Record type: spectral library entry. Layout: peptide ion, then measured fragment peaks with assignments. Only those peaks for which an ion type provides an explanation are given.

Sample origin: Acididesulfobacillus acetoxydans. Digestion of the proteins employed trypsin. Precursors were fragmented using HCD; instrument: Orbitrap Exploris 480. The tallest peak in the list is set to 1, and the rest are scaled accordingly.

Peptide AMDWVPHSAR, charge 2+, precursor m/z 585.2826
110.07 0.118 "H immonium"
159.09 0.123 "W immonium"
175.09 0.086 "a2"
175.12 0.217 "y1"
203.09 0.067 "b2"
318.11 0.139 "b3"
401.18 0.043 "int. DWV"
433.16 0.042 "int. MDW"
470.25 0.038 "y4"
476.20 0.082 "a4"
504.19 0.068 "b4"
550.27 0.046 "y5-NH3"
567.30 1.000 "y5"
666.37 0.148 "y6"
852.45 0.065 "y7"
967.48 0.159 "y8"
Match probability: 0.99

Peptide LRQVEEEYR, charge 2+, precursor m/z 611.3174
102.06 0.111 "E immonium"
136.08 0.533 "Y immonium"
175.12 0.542 "y1"
253.17 0.167 "b2-NH3"
270.19 0.129 "b2"
338.18 1.000 "y2"
381.23 0.108 "b3-NH3"
602.31 0.235 "parent-H2O^2"
602.80 0.431 "parent-NH3^2"
626.36 0.188 "b5"
725.31 0.237 "y5"
755.40 0.250 "b6"
856.45 0.194 "a7"
884.45 0.895 "b7"
952.45 0.277 "y7"
1047.50 0.145 "b8"
Match probability: 0.99

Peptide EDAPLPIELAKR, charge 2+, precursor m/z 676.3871
169.10 0.046 "int. AP"
175.12 0.087 "y1"
183.15 0.155 "int. PL-CO"
211.15 0.096 "int. PL"
227.07 0.035 "b2-H2O"
245.08 0.123 "b2"
298.10 0.033 "b3-H2O"
316.12 0.062 "b3"
374.25 0.026 "y3"
395.16 0.070 "b4-H2O"
413.17 0.047 "b4"
413.76 0.310 "y7^2"
470.30 0.031 "y8^2"
487.34 0.024 "y4"
518.83 0.210 "y9^2"
526.26 0.036 "b5"
554.35 0.115 "y10^2"
616.38 0.086 "y5"
667.38 0.083 "parent-H2O^2"
729.46 0.032 "y6"
809.49 0.023 "y7-NH3"
826.52 1.000 "y7"
939.60 0.095 "y8"
1036.66 0.264 "y9"
1107.70 0.031 "y10"
Match probability: 0.99

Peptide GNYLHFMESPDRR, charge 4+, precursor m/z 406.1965
102.06 0.120 "E immonium"
110.07 0.553 "H immonium"
120.08 0.116 "F immonium"
136.08 0.524 "Y immonium"
155.05 0.143 "b2-NH3"
166.11 0.216 "y2^2"
172.07 0.151 "b2"
175.12 0.346 "y1"
315.67 0.536 "y5^2"
331.22 0.150 "y2"
380.19 0.174 "y6^2"
392.19 1.000 "y9^3"
429.88 0.330 "y10^3"
445.71 0.453 "y7^2"
519.25 0.928 "y8^2"
587.77 0.575 "y9^2"
644.32 0.172 "y10^2"
Match probability: 0.99

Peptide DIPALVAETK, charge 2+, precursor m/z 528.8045
102.06 0.259 "E immonium"
129.10 0.339 "y1-H2O"
147.11 0.073 "y1"
201.12 0.922 "a2"
229.12 0.100 "b2"
248.16 0.229 "y2"
282.18 0.180 "int. IPA"
381.25 0.074 "int. PALV"
414.75 1.000 "y8^2"
448.24 0.185 "y4"
452.29 0.053 "int. PALVA"
547.31 0.210 "y5"
660.40 0.419 "y6"
731.43 0.415 "y7"
828.49 0.610 "y8"
Match probability: 0.99